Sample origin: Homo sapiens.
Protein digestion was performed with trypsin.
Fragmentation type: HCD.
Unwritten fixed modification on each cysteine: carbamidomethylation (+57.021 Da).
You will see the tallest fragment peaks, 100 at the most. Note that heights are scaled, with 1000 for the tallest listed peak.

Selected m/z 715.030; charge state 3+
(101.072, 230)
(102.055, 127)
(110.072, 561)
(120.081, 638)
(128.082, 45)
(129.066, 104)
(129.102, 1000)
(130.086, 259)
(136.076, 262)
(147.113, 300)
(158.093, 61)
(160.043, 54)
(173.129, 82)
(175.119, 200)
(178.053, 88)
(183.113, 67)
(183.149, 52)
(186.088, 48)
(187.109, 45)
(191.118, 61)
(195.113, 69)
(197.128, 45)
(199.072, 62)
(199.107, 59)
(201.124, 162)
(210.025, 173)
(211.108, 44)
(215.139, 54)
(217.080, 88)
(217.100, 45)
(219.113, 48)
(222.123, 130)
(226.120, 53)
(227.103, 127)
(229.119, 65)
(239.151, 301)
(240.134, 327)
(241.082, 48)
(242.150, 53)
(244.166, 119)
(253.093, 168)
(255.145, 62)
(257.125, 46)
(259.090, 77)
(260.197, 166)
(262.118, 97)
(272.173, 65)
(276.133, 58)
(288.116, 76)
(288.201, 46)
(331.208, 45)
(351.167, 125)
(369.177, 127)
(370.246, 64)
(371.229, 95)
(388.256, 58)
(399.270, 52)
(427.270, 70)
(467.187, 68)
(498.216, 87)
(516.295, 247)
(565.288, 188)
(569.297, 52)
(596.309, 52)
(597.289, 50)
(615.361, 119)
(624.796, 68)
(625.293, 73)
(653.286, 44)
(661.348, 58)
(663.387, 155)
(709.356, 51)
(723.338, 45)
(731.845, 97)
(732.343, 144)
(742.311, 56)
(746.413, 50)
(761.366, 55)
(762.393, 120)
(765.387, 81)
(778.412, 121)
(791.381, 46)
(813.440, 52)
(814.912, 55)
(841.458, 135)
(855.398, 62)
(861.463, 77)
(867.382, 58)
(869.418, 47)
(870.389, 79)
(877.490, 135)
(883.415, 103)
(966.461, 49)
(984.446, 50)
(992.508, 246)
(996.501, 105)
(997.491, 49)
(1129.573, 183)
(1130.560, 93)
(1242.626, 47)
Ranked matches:
1. QKEEVSEALHDVDFQQLK 99%
Formula: C93H147N25O33 | Calculated mass: 2142.0593 Da | Backbone bonds with an ion: 10 of 17 | Protein: Cilia- and flagella-associated protein 263 (CFAP263, Q9H0I3) | Organism: Homo sapiens | Precursor neutral mass: 2142.068 Da
What each peak is:
* 101.07 = a1
* 102.06 = imm(E)
* 110.07 = imm(H)
* 120.08 = b2-18^2
* 129.10 = y1-18
* 130.09 = y1-17
* 147.11 = y1
* 187.11 = internal VS
* 201.12 = internal EV-28
* 211.11 = internal EV-18
* 229.12 = internal EV
* 239.15 = b2-18
* 240.13 = b2-17
* 242.15 = internal QL
* 253.09 = internal HD
* 257.13 = internal QQ
* 260.20 = y2
* 276.13 = internal FQ
* 369.18 = b3-17
* 370.25 = y3-18
* 371.23 = y3-17
* 388.26 = y3
* 467.19 = internal HDVD
* 498.22 = b4-17
* 565.29 = y9^2
* 596.31 = b5-18
* 597.29 = b5-17
* 624.80 = b11-18^2
* 625.29 = b11-17^2
* 663.39 = y5
* 709.36 = parent-17^3
* 731.85 = b13-18^2
* 732.34 = b13-17^2
* 765.39 = y13^2
* 778.41 = y6
* 814.91 = y14^2
* 869.42 = b15-18^2
* 877.49 = y7
* 883.42 = b8-18
* 992.51 = y8
* 996.50 = b9-18
* 997.49 = b9-17
* 1129.57 = y9